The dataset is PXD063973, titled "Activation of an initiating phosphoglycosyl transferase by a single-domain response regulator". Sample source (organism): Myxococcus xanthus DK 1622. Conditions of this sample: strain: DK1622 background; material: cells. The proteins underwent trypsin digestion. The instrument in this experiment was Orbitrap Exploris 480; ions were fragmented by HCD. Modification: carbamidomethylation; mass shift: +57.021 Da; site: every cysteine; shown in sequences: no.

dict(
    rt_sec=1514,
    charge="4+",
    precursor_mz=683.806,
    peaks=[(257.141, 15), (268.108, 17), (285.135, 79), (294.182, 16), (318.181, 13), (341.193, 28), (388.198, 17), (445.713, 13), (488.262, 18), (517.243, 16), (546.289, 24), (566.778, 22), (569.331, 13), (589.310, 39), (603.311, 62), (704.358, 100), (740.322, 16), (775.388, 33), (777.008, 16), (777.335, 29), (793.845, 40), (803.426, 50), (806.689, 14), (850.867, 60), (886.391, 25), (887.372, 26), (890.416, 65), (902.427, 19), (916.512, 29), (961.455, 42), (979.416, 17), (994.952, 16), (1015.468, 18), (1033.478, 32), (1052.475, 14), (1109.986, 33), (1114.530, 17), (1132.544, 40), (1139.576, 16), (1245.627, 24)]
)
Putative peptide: FHSNQSADVFHMGQNAADWTFHGK (prob. 90%)
PTMs: none; Matched intensity: 45%; Backbone bonds with an ion: 10 of 23; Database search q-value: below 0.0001; Protein: DUF1521 domain-containing protein (MXAN_2458, Q1D9J5); Location: 218-241
Peak annotations:
- 257.141: a2
- 285.135: b2
- 341.193: y3
- 388.198: y6++
- 445.713: y7++
- 488.262: y4
- 589.310: y5
- 775.388: y6
- 793.845: b14++
- 850.867: b15++
- 886.391: b16++
- 887.372: b8
- 890.416: y7
- 961.455: y8
- 979.416: b18++
- 1015.468: y9-NH3